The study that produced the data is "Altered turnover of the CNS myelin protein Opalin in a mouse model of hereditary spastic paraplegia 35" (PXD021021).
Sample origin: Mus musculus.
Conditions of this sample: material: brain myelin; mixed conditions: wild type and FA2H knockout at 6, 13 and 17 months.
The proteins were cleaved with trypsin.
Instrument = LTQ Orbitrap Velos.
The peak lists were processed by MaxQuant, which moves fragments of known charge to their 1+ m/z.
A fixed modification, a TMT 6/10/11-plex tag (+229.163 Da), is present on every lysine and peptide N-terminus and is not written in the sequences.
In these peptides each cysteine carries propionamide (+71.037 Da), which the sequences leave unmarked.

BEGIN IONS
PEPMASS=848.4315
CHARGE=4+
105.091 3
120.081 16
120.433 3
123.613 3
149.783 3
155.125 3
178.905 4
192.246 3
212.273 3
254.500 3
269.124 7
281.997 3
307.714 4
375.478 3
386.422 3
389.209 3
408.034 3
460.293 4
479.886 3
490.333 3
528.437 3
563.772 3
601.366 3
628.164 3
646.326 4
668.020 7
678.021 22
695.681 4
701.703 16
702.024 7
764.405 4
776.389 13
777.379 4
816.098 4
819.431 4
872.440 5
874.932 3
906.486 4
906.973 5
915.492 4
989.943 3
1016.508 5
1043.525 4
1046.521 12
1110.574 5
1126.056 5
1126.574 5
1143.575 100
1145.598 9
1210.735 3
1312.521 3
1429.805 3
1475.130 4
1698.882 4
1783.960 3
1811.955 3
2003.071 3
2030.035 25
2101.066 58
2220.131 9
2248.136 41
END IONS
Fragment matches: 460.293: y(4) | 776.389: y(7) +NSD | 1046.521: y(10) +GNV | 1143.575: y(11) +P | 1016.508: y(24) 3+ | 764.405: b(8) 2+ | 1698.882: b(10) +GN | 1811.955: b(11) +I | 906.486: b(11) 2+ | 2030.035: b(12) +W(+31.99) | 2101.066: b(13) +A | 2248.136: b(14) +F | 872.440: b(18) 3+ | 563.772: y(11)-NH3 2+ | 1783.960: a(11) | 2220.131: a(14) | 269.124: int(PGN) | 120.081: F immonium
What it could be:
* NWKPYHQDGNIW(+31.99)AFPGNVNSDSVVR 0.40
* something else 0.60